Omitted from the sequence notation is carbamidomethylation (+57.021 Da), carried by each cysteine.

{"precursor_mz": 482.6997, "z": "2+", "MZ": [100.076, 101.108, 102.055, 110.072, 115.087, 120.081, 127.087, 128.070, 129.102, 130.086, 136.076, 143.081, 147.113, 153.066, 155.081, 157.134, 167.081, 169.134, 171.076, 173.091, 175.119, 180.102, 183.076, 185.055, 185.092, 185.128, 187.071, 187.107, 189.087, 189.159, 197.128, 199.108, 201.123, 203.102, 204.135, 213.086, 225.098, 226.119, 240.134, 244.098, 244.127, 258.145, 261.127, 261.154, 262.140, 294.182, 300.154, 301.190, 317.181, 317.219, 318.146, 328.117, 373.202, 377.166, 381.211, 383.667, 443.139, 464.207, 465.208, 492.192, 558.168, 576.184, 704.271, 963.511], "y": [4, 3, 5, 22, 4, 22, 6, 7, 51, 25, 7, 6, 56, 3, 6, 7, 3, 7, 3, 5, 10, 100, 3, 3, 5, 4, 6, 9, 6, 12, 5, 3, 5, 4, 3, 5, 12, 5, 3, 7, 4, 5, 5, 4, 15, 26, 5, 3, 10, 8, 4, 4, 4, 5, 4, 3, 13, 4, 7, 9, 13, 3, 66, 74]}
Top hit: IM(ox)PDDDDK
Assignment confidence: 0.99
Modifications: oxidation on M2
Calculated monoisotopic mass: 963.3855 Da
Precursor error: -0.7 ppm
Explained intensity: 40%
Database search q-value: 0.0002
Taxon: Danio rerio
Measured neutral mass: 963.385 Da
Peak assignments: 101.108: Imm-K, 129.102: y1-H2O, 130.086: y1-NH3, 147.113: y1, 197.128: b2-CH4SO, 244.127: y2-H2O, 261.127: b2, 262.140: y2, 294.182: b3-CH4SO, 328.117: int PDD, 377.166: y3, 443.139: int PDDD, 492.192: y4, 558.168: int PDDDD, 704.271: y6

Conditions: The origin of the sample is Danio rerio. Sample conditions: material: larval heads. The proteins underwent trypsin digestion. Measurements were performed with Q Exactive as the instrument. Fragment peaks have been charge-reduced to 1+ wherever their charge could be determined.